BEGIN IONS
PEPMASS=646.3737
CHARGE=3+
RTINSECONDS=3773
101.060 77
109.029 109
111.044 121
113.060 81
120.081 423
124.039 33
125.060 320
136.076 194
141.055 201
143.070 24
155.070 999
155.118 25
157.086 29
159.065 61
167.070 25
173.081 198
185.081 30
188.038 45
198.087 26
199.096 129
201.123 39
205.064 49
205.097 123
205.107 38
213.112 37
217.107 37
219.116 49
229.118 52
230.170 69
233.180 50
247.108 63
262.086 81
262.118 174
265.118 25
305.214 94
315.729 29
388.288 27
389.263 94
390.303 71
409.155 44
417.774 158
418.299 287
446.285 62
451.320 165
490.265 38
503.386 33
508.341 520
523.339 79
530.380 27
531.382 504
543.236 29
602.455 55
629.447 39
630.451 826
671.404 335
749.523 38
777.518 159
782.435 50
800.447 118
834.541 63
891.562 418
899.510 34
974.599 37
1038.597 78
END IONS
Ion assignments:
451.320 → y1 +K(+304.21)
508.341 → y2 +G
671.404 → y3 +Y
800.447 → y4 +E
899.510 → y5 +V
418.299 → b1 +(+304.21)-L
531.382 → b2 +L
630.451 → b3 +V
777.518 → b4 +F
834.541 → b5 +G
891.562 → b6 +G
1038.597 → b7 +M(+15.99)
782.435 → y4-18
974.599 → b7-64
390.303 → a1
503.386 → a2
602.455 → a3
749.523 → a4
201.123 → internal-VE-28
205.064 → internal-GM(+15.99)
205.097 → internal-FG
229.118 → internal-VE
262.086 → internal-GGM(+15.99)
262.118 → internal-FGG
409.155 → internal-FGGM(+15.99)
120.081 → Imm-F
136.076 → Imm-Y
305.214 → intact tag
Proposed sequence: (+304.21)-LLVFGGM(+15.99)VEYGK(+304.21)
Est. probability: 0.99
Calculated mass: 1936.0989 Da | Explained intensity: 59% | Bonds covered: 11 of 11 | Protein match: Host cell factor 1 (HCFC1, P51610) | Residues: 94-105 | Taxon: Homo sapiens | Neutral mass: 1936.099 Da | Order taken from the database: none

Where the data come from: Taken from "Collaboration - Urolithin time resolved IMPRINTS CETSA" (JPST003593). Sample origin: Homo sapiens. Experimental condition: strain: HEK293; material: cells; fraction: 2. Proteolysis: trypsin. The instrument in this experiment was Q Exactive; ions were fragmented by HCD.